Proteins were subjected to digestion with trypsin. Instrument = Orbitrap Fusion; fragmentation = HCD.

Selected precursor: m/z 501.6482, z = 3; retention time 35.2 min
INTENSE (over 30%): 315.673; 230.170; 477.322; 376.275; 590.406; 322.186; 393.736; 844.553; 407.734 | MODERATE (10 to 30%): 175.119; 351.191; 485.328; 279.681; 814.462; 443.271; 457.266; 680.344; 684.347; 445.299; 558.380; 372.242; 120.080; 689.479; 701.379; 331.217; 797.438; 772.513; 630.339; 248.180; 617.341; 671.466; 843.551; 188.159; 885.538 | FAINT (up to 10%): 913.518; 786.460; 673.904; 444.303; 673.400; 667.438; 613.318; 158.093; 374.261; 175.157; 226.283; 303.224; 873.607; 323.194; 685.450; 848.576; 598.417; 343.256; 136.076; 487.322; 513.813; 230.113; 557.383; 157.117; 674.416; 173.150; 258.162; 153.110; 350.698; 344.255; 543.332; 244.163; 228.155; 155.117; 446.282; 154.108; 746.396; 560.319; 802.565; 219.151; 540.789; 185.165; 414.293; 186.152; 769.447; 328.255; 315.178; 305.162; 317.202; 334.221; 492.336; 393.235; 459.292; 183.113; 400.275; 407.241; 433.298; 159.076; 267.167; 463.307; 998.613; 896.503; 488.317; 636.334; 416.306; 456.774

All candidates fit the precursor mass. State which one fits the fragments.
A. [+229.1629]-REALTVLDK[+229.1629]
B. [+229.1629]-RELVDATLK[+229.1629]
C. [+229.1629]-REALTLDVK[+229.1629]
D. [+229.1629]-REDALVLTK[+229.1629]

Which one? D, [+229.1629]-REDALVLTK[+229.1629]. Ion types: b and y; matched: 3 for A, 5 for B, 3 for C and 16 for D.

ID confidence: very strong
Peak annotations: cleaved tag = 230.170, b2²⁺ = 258.162, b3²⁺ = 315.673, b4²⁺ = 351.191, y1 = 376.275, b5²⁺ = 407.734, b6²⁺ = 457.266, y2 = 477.322, a2 = 487.322, b7²⁺ = 513.813, y3 = 590.406, b3-NH3 = 613.318, b3 = 630.339, y4-H2O = 671.466, b4-NH3 = 684.347, y4 = 689.479, b4 = 701.379, b5-NH3 = 797.438, y5 = 802.565, b5 = 814.462, y6 = 873.607, a6 = 885.538, b6-NH3 = 896.503, b6 = 913.518